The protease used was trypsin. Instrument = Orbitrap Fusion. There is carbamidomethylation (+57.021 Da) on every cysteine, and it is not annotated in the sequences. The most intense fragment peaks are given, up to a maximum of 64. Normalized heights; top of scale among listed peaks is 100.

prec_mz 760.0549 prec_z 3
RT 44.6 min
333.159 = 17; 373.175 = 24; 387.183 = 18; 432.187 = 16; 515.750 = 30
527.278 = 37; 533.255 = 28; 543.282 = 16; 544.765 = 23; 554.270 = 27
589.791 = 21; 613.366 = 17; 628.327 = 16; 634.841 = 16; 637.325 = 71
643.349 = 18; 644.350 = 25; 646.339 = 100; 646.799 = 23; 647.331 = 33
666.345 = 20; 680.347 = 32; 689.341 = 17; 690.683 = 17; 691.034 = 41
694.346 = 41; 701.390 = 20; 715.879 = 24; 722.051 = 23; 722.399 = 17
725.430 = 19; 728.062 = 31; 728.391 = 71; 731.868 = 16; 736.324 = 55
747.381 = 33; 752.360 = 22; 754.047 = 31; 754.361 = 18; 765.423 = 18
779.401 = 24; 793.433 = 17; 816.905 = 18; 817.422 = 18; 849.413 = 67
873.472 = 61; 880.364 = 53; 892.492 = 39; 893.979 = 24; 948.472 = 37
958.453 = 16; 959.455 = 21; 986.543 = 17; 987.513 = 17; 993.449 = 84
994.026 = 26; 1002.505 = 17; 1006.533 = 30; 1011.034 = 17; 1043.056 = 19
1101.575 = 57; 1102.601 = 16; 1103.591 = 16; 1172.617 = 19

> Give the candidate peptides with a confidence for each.
DKEDTFSGLLADLNLIQEEK
Match probability: 0.99

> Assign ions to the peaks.
373.175: b3+, 387.183: y3-H2O+, 533.255: y4+, 544.765: b10-H2O++, 628.327: y5-H2O+, 634.841: y11-NH3++, 643.349: y11++, 646.339: y5+, 646.799: b12++, 694.346: b13-H2O++, 736.324: b6+, 754.047: precursor-H2O+++, 816.905: b15++, 873.472: y7+, 880.364: b8+, 986.543: y8+, 993.449: b9+, 1101.575: y9+, 1172.617: y10+